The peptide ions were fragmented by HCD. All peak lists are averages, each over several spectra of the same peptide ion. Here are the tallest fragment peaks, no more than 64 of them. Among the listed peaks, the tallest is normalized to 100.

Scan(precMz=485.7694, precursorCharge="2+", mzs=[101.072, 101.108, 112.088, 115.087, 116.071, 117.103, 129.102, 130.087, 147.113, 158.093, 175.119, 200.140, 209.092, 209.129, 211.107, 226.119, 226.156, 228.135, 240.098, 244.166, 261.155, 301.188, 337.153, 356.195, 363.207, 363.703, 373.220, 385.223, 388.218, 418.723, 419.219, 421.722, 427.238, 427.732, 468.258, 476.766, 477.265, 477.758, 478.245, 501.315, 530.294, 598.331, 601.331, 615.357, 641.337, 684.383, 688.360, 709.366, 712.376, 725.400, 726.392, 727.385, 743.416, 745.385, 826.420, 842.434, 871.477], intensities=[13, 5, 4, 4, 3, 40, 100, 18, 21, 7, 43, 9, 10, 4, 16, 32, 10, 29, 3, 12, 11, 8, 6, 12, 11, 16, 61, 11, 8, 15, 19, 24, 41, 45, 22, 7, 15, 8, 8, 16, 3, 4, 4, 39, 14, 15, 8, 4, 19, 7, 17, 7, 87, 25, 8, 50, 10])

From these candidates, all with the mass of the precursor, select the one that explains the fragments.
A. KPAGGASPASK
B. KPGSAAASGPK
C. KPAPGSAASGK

Select B (KPGSAAASGPK). In terms of matched b and y ions, the counts are 5 for A, 11 for B and 5 for C.

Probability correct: 99%
Fragment annotation: {"129.102": "y1-H2O+", "842.434": "y10+", "745.385": "y9+", "421.722": "y10++", "147.113": "y1+", "130.087": "y1-NH3+", "244.166": "y2+", "226.156": "b2+", "688.360": "y8+", "388.218": "y4+", "301.188": "y3+", "476.766": "p-H2O++", "101.108": "a1+", "601.331": "y7+", "709.366": "b9-H2O+", "209.129": "b2-NH3+", "530.294": "y6+"}